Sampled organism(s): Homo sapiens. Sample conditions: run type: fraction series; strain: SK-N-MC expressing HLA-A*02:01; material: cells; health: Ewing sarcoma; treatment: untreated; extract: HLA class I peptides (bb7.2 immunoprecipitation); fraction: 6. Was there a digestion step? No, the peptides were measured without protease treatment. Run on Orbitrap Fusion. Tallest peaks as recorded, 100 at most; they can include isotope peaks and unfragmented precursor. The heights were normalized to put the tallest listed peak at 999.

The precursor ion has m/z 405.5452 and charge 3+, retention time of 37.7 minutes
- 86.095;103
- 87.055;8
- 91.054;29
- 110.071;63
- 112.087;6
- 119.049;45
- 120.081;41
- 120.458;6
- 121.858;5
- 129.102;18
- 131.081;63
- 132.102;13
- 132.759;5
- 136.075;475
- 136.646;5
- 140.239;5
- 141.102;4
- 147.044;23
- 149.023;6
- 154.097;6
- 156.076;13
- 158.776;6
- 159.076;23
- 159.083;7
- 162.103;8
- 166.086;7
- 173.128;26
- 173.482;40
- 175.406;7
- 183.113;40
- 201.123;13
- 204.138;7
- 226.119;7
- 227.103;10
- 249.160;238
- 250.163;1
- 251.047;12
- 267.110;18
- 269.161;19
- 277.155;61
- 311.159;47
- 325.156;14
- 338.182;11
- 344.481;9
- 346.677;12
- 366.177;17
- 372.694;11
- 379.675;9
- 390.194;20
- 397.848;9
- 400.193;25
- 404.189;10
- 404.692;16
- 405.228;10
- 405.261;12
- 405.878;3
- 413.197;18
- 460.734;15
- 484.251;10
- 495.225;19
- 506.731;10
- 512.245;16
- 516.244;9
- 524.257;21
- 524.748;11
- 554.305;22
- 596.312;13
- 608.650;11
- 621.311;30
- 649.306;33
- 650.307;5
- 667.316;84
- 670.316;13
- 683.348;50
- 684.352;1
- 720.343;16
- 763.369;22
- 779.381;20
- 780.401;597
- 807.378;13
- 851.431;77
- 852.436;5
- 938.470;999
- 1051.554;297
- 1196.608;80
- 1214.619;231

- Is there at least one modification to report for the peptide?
  Negative.

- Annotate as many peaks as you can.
  132.102: y1 +L
269.161: y2 +H
554.305: y4 +RE
683.348: y5 +E
780.401: y6 +P
851.431: y7 +A
938.470: y8 +S
1051.554: y9 +L
277.155: b2 +YL
763.369: y6-NH3
460.734: y8-H2O²⁺
249.160: a2
1214.619: precursor
131.081: internal-SA-CO
159.076: internal-SA
173.128: internal-LS-CO
183.113: internal-LS-H2O
201.123: internal-LS
227.103: internal-PE
267.110: internal-EH
512.245: internal-PERE
649.306: internal-PEREH
86.095: L/I immonium
110.071: H immonium
112.087: R-NH3 immonium
136.075: Y immonium
250.163: a2 M+1
650.307: internal-PEREH M+1
684.352: y5 M+1
852.436: y7 M+1

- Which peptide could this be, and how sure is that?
  YLSAPEREHL 99%

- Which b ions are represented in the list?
  b2.

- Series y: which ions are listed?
  y1, y2, y4, y5, y6, y7, y8 and y9.

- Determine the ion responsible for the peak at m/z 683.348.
  m/z 683.348 is labelled y5, which refers to the last 5 residues (EREHL), charge 1+.

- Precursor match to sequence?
  The deviation from the calculated m/z of 405.5437 is +3.8 ppm.